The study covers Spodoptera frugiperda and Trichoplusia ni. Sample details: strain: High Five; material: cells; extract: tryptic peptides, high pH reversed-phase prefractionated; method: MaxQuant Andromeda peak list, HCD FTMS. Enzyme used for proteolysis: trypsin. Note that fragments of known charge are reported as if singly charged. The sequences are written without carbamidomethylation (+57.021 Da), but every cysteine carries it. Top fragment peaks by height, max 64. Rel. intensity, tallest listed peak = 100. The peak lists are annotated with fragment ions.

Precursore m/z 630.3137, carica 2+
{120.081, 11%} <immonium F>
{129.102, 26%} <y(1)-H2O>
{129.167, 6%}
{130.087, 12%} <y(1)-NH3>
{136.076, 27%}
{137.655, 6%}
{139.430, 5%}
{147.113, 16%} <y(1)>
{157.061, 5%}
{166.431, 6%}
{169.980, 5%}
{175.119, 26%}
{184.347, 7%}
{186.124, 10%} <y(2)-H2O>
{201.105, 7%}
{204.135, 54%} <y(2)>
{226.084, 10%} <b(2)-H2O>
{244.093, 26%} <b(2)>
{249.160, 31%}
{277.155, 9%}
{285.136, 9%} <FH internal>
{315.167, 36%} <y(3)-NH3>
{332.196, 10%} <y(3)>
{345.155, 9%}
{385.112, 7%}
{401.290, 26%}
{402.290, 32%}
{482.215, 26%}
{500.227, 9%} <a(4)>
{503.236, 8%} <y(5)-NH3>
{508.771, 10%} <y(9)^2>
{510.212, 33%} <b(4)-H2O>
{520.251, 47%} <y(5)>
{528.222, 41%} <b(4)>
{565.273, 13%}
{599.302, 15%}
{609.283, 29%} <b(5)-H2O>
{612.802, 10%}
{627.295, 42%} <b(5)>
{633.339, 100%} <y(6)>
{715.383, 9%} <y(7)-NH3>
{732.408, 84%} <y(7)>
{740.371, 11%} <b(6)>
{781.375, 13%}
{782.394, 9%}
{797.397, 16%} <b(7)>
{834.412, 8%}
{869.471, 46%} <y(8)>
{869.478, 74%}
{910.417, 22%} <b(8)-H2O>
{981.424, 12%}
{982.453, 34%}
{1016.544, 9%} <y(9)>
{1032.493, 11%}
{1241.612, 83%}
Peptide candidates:
* ENFHVLGMQGK - 99%
Modifications: none
Molecular formula: C55H86N16O16S
Monoisotopic mass: 1258.6128 Da
Share of listed intensity explained: 58%
Observed mass: 1258.613 Da
Order taken from the database: E1-N2